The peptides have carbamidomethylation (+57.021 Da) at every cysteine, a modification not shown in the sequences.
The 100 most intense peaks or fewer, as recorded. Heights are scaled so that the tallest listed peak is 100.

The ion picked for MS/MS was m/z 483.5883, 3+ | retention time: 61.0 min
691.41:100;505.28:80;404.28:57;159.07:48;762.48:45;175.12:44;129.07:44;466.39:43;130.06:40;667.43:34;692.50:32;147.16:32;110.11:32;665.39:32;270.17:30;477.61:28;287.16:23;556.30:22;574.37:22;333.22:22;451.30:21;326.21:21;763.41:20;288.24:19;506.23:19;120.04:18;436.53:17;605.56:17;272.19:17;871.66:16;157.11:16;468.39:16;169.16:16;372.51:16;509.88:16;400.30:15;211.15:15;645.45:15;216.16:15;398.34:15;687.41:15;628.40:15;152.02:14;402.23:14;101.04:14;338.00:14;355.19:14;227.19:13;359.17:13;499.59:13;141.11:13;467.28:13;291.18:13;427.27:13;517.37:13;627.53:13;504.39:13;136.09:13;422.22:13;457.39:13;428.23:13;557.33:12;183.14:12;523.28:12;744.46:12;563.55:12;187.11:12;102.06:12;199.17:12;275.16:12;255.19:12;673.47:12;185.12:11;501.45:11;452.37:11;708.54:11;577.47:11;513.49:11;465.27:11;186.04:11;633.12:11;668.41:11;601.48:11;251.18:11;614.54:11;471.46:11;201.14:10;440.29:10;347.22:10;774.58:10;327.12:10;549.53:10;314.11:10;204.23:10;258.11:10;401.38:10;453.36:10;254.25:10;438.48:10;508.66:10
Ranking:
#1 SSIASQIAWTAASR [99%]
PTMs: none
Formula: C62H101N19O21
Calculated mass: 1447.7419 Da
Precursor error: +0.8 ppm
Matched intensity: 34%
Backbone bonds with an ion: 7 of 13
Protein match: Cytosolic Fe-S cluster assembly factor NUBP1 homolog (TGME49_280730, A0A125YQ56)
Position in protein: 177-190
Organism: Toxoplasma gondii
Residues whose order the peaks leave open: S1-A4, S5-Q6, A12-R14
Fragment matches: a2 at 147.16 | b2-18 or y1-18 at 157.11 | W immonium at 159.07 | b2 or y1 at 175.12 | b3-18 at 270.17 | y3 at 333.22 | b4 at 359.17 | y4 at 404.28 | y8(2+) at 438.48 | y5 at 505.28 | y5+i at 506.23 | b10(2+) at 523.28 | b6-18 at 556.30 | b6 at 574.37 | b7 at 687.41 | y6 at 691.41 | y6+i at 692.50 | y7 at 762.48 | y7+i at 763.41

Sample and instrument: The material is from Toxoplasma gondii. The protease here was trypsin. The data come from Orbitrap Eclipse. The fragment scans are low resolution (about ±0.5 m/z).